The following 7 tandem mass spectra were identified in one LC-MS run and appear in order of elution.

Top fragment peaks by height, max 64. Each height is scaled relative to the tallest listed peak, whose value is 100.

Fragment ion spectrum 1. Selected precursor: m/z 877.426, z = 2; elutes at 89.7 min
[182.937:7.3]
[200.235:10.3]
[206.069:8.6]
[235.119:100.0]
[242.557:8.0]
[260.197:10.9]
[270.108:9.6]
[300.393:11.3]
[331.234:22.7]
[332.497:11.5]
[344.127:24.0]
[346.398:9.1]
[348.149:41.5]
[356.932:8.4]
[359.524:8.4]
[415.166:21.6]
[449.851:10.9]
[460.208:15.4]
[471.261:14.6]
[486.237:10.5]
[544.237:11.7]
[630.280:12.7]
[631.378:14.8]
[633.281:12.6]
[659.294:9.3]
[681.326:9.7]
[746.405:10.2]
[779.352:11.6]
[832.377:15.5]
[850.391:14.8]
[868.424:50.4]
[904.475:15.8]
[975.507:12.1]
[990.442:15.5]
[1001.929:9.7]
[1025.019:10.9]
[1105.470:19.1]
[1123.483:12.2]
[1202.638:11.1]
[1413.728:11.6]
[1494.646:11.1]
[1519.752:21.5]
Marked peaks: y2 +LK 260.197; y3 +A 331.234; y7 631.378; y8 +D 746.405; y10 +SA 904.475; y11 +A 975.507; y13 +VQ 1202.638; y16 +MDA 1519.752; b2 +HP 235.119; b7 779.352; b8 +A 850.391; b11 +SAD 1123.483; b3-H2O 348.149; b6-H2O 633.281; b8-H2O 832.377; b9-H2O++ 460.208; b10-H2O 990.442; b11-H2O 1105.470; parent-H2O++ 868.424; int. PMD 344.127; int. PMDA 415.166
Call: HPMDAVQASADATGAALK, fairly confident
Formula: C73H120N22O26S
Calculated monoisotopic mass: 1752.8465 Da
Intensity explained: 69%
Bond coverage: 8 of 17

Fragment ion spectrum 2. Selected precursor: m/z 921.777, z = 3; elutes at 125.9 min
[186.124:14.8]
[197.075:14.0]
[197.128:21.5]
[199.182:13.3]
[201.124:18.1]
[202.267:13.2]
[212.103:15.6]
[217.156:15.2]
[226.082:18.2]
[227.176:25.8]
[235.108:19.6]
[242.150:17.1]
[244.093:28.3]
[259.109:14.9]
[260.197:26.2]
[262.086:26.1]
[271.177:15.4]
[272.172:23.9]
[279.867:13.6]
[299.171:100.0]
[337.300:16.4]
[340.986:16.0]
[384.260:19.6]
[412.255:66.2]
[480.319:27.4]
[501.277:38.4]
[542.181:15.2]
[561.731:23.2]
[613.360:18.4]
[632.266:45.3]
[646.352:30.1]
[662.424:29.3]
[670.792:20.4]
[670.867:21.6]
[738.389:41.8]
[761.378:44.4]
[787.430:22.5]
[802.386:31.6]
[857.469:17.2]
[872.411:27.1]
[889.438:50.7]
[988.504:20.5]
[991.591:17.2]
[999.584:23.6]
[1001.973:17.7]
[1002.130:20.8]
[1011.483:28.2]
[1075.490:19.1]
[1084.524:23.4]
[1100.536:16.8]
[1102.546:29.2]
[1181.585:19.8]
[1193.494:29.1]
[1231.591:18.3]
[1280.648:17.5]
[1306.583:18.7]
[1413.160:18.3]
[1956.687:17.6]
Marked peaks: y2 +LK 260.197; y6 646.352; y7 +D 761.378; y8 +Q 889.438; y9 +V 988.504; y10 +N 1102.546; y11 +E 1231.591; b3 +IGQ 299.171; b4 +I 412.255; b7 +IFD 787.430; y4-NH3++ 201.124; y8-NH3 872.411; a3 271.177; a4 384.260; int. PNGEYA 632.266
Call: IGQIIFDPNGEYANENVQDNNSALK, fairly confident
Formula: C119H183N33O43
Calculated monoisotopic mass: 2762.3148 Da
Intensity explained: 37%
Bond coverage: 10 of 24

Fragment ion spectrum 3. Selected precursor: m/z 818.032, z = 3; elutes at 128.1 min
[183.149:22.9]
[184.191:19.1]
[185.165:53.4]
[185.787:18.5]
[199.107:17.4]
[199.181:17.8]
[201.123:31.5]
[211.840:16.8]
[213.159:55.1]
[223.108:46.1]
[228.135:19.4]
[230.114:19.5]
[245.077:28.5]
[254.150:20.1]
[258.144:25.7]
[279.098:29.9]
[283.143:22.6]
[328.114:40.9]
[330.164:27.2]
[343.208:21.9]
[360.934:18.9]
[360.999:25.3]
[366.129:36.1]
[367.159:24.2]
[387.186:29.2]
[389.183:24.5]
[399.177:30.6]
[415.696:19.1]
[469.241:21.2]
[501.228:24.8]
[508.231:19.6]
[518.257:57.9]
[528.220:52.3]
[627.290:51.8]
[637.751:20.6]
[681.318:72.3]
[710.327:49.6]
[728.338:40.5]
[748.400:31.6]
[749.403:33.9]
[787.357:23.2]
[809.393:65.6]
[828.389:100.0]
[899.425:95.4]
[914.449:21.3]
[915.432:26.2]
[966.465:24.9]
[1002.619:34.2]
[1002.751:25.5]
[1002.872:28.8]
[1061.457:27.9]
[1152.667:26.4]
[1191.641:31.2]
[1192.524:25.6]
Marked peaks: y4 518.257; y5 +Y 681.318; y6 +F 828.389; y7 +A 899.425; b3 +NFH 399.177; b4 +E 528.220; b5 +V 627.290; b6 +T 728.338; b10 1192.524; y2-H2O 258.144; y3-NH3 387.186; y4-NH3 501.228; b6-H2O 710.327; b7-H2O 809.393; int. VT 201.123; int. DE 245.077; int. YD 279.098; int. EVT 330.164; int. SYD 366.129
Call: NFHEVTVSYDETMAFYNQEK, confident
Formula: C109H154N26O37S
Calculated monoisotopic mass: 2451.0689 Da
Intensity explained: 49%
Bond coverage: 9 of 19

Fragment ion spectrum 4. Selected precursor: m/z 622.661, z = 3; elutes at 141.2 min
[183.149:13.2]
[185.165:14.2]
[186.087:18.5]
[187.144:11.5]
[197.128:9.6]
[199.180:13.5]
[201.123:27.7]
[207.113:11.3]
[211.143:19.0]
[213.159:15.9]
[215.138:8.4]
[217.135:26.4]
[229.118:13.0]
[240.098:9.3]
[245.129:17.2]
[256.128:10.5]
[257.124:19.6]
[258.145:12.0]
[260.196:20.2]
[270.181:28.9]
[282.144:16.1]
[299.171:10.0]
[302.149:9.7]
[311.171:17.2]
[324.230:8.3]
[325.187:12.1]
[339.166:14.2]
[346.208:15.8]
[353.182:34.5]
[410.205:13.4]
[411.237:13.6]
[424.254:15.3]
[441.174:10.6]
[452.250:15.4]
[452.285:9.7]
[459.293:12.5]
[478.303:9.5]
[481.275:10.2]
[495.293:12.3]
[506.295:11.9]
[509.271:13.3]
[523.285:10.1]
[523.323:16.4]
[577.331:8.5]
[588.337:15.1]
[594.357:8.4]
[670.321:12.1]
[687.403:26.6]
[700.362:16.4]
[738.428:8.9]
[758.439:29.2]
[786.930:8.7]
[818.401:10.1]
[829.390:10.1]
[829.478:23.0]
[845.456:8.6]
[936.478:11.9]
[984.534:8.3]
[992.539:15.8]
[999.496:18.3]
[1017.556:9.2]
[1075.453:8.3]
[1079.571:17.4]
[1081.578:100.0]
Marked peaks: y3 +AQK 346.208; y4 +L 459.293; y5 +E 588.337; y6 +V 687.403; y7 +A 758.439; y8 +A 829.478; y9 +Y 992.539; y10 +S 1079.571; b2 +LM 245.129; y2-NH3 258.145; b7-H2O 670.321; a2 217.135
Call: LMEGAVSVSYAAVELAQK, confident
Formula: C82H136N20O27S
Calculated monoisotopic mass: 1864.9605 Da
Intensity explained: 22%
Bond coverage: 9 of 17

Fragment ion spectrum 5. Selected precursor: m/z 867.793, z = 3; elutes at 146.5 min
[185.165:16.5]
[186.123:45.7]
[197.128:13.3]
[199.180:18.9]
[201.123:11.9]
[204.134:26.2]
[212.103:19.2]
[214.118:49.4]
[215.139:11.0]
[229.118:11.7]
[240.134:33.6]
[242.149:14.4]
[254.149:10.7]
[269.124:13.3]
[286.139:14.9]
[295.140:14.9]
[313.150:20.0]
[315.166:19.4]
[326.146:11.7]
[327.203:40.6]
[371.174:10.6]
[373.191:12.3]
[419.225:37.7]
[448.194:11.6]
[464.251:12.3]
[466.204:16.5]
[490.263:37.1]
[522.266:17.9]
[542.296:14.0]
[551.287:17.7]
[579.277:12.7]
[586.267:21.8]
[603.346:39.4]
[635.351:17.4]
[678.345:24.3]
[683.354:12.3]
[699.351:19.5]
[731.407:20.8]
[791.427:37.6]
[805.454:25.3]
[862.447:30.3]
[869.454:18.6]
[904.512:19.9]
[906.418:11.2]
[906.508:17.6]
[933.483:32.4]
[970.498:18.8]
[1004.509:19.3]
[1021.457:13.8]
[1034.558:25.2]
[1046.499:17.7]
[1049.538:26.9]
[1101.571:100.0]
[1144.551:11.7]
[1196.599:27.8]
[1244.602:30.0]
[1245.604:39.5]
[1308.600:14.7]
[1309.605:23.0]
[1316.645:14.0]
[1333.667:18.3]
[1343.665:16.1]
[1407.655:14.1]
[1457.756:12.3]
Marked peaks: y2 +GK 204.134; y4 +SQ 419.225; y5 +A 490.263; y6 +L 603.346; y7 +Q 731.407; y8 +M 862.447; y9 +A 933.483; y10 +A 1004.509; y11 +P 1101.571; y11++ 551.287; b4 464.251; b5 +D 579.277; b6 +V 678.345; b7 +I 791.427; b8 +I 904.512; y2-H2O 186.123; y3-NH3 315.166; int. GGP 212.103; int. PAA 240.134; int. GGGP 269.124; int. PGGT 313.150; int. PAAM 371.174; int. MQL 373.191
Call: STKFDVIIIGGGPGGTPAAMQLASQGK, confident
Formula: C114H189N31O36S
Calculated monoisotopic mass: 2600.3632 Da
Intensity explained: 46%
Bond coverage: 14 of 26
Another precursor seems to contribute: TAQQLYEGIDLGSEGATGLITYM(+15.99)R, 3+, precursor 868.43. Ions: b5 542.296; y4 586.267; y5 699.351; y7 869.454; y8 970.498

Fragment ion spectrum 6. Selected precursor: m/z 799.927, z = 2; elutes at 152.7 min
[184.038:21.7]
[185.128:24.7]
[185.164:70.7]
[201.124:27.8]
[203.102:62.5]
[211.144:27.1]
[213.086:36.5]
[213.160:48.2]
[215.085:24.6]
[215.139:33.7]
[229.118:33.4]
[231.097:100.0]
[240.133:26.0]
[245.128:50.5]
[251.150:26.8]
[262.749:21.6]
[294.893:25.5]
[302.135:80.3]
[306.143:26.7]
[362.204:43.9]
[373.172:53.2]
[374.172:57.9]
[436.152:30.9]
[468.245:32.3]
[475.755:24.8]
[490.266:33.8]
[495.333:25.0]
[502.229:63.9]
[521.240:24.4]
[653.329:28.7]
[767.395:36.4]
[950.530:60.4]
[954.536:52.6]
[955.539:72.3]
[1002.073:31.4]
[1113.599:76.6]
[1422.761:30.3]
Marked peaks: y4 362.204; y10 950.530; y11 +Y 1113.599; b2 +TE 231.097; b3 +A 302.135; b4 +A 373.172; b2-H2O 213.086; b5-H2O 468.245; a2 203.102; int. YAA 306.143
Call: TEAALYAAYALVSAGK, fairly confident
Formula: C73H115N17O23
Calculated monoisotopic mass: 1597.8352 Da
Intensity explained: 37%
Bond coverage: 6 of 15

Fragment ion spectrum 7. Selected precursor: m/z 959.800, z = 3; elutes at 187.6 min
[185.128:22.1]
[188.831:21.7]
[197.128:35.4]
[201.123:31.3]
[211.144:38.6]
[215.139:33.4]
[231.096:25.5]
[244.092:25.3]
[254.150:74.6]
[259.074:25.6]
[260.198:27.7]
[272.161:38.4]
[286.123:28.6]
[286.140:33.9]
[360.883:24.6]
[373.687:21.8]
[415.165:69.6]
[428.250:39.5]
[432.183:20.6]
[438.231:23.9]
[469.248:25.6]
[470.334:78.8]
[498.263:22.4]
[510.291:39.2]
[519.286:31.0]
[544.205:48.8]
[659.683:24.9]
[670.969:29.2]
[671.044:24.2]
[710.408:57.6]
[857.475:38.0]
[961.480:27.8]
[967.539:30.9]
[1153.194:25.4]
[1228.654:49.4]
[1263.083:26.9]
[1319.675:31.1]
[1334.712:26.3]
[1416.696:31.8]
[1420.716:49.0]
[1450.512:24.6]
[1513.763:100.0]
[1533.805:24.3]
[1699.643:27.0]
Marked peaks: y2 +IK 260.198; y4 +SY 510.291; y6 +SL 710.408; y7 +F 857.475; y10 +EEL 1228.654; y12 +GM 1416.696; y13 +P 1513.763; b5-H2O 438.231; a3 272.161; int. PGM 286.123; int. EGV 286.140; int. PGME 415.165; int. PGMEE 544.205
Call: GIEGVYAEEM(+15.99)GVLPGMEELFSLSYIK, fairly confident
Formula: C130H201N27O42S2
Calculated monoisotopic mass: 2876.3864 Da
Intensity explained: 38%
Bond coverage: 7 of 25

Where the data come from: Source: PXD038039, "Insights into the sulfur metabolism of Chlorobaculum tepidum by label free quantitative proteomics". The sample originates from Chlorobaculum tepidum TLS. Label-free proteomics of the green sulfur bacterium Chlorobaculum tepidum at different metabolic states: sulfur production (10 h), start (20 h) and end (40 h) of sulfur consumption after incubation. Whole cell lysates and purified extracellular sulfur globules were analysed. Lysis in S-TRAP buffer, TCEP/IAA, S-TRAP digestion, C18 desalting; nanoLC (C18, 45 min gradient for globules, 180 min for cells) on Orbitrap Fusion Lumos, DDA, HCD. The sample: material: whole cell lysate; time: 20 hours post incubation. The sample was digested using trypsin. Dissociation method: HCD.